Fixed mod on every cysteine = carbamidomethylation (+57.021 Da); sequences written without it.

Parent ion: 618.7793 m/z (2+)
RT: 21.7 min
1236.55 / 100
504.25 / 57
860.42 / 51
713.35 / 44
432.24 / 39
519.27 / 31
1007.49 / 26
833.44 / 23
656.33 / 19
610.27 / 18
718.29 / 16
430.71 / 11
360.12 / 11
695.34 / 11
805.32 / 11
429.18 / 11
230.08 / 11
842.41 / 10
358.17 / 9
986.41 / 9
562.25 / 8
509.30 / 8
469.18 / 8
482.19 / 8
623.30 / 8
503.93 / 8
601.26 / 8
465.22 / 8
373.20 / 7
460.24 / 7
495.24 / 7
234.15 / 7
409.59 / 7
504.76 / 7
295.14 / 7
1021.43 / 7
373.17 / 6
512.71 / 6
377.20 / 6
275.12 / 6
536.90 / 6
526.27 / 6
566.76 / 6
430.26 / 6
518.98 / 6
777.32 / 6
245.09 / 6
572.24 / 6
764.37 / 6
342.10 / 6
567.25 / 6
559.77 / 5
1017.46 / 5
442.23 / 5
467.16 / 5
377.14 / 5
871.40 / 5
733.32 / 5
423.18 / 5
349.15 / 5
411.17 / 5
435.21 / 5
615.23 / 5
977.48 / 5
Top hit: NDFFGHSPTSK
How sure: secure
Modified residues: none; Formula: C55H77N15O18; Calculated monoisotopic mass: 1235.5571 Da; Error: -10.5 ppm; Intensity explained: 65%; Bonds covered: 7 of 10; Protein match: Beta-hexosaminidase (LOC786974, A0AAA9TP79); Position in protein: 65-75; Organism: Bos taurus; Stretches of unproven order: N1-D2, P8-T9, S10-K11
Assigned peaks:
- y2+, 234.15
- y4+, 432.24
- y5+, 519.27
- y6+, 656.33
- y7+, 713.35
- y8+, 860.42
- y8++, 430.71
- y9+, 1007.49
- y9++, 504.25
- b2+, 230.08
- b3+, 377.14
- b6+, 718.29
- b7+, 805.32
- y7-H2O+, 695.34
- y8-H2O+, 842.41
- y9-H2O++, 495.24
- b3-NH3+, 360.12
- b9-NH3+, 986.41
- a3+, 349.15
- a7+, 777.32
- prec-NH3++, 610.27
- prec+, 1236.55
- internal-FF, 295.14

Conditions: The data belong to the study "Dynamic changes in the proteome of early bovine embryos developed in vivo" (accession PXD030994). organism=Bos taurus. Sample conditions: strain: Holstein (donor dams); material: pooled embryos; setting: developed in vivo; time: blastocyst. The digest was prepared with trypsin. Note that the instrument was timsTOF Pro.